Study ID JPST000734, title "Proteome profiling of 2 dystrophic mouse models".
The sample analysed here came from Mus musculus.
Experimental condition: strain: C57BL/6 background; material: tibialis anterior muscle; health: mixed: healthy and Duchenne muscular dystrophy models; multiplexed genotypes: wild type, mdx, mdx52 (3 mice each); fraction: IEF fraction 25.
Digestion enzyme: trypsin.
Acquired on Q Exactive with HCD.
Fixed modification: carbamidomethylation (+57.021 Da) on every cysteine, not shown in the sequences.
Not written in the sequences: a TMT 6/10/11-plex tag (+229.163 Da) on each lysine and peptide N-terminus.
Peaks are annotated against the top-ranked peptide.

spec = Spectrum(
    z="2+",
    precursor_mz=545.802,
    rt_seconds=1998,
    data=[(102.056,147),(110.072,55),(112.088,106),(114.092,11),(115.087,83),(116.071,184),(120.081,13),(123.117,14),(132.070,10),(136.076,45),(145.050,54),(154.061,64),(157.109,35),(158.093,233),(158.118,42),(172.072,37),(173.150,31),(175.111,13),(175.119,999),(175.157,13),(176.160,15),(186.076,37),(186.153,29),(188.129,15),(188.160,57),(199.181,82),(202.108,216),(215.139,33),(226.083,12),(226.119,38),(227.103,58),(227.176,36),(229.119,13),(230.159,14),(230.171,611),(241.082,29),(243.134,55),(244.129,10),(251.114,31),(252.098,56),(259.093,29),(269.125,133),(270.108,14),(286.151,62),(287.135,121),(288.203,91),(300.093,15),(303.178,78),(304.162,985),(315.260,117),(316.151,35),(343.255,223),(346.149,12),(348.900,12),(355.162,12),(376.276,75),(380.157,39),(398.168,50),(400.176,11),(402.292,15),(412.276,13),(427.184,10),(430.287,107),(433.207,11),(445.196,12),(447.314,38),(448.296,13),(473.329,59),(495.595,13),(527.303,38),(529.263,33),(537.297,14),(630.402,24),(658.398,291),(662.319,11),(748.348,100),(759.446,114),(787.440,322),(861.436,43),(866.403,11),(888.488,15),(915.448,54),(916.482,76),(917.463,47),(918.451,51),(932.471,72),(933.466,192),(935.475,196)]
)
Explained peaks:
102.056 → immonium E
112.088 → immonium R-NH3
157.109 → y1-H2O
158.093 → y1-NH3
175.119 → y1
215.139 → internal-IE-CO
229.119 → internal-DI
230.171 → intact tag
241.082 → internal-EE-H2O
243.134 → internal-IE
259.093 → internal-EE
286.151 → y2-H2O
287.135 → y2-NH3
304.162 → y2
315.260 → a1
316.151 → internal-SDI
343.255 → b1
402.292 → a2
412.276 → b2-H2O
430.287 → b2
433.207 → y3
445.196 → internal-SDIE
527.303 → b3-H2O
529.263 → y4-NH3
630.402 → a4
658.398 → b4
748.348 → y6
759.446 → a5
787.440 → b5
888.488 → a6
916.482 → b6
Putative peptide: LSDIEER
P(correct): 50%
Other possibilities: ISDLEER (confidence 30%)
Mass alone cannot separate the I and L versions.
Observed mass: 1089.589 Da